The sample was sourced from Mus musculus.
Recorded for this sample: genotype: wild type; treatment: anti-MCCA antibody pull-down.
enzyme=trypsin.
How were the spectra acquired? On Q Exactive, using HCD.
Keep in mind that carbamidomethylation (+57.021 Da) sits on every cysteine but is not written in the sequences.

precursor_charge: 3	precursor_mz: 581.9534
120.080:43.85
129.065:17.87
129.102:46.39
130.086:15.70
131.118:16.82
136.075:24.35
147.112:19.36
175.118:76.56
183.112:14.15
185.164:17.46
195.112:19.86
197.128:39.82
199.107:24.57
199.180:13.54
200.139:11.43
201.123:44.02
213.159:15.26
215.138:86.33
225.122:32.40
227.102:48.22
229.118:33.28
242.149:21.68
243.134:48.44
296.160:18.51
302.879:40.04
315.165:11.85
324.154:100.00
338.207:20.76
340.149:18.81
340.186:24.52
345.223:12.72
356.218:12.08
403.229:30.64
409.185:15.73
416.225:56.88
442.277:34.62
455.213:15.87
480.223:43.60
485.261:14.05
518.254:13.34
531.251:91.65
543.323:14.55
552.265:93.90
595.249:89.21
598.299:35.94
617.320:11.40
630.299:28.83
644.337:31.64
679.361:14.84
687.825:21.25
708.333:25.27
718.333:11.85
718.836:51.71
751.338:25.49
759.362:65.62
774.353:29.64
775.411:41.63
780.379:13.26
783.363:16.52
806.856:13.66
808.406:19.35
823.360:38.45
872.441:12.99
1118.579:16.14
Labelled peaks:
175.118	y1 +R
409.185	y3 +SM[+15.9949]
480.223	y4 +A
595.249	y5 +D
708.333	y6 +L
823.360	y7 +D
630.299	y11 2+
243.134	b2 +EI
356.218	b3 +L
485.261	b4 +E
679.361	b6 +PP
808.406	b7 +E
416.225	y4-CH4SO
531.251	y5-CH4SO
644.337	y6-CH4SO
759.362	y7-CH4SO
872.441	y8-CH4SO
598.299	y11-CH4SO 2+
225.122	b2-H2O
338.207	b3-H2O
215.138	a2
324.154	internal EPP
340.186	internal LEP
455.213	internal PEID
552.265	internal PPEID
Proposed peptides: {"EILEPPEIDLDASM[+15.9949]R": "99%"}
Modified residues: oxidation on M14
Precursor mass error: -0.7 ppm
Organism: Mus musculus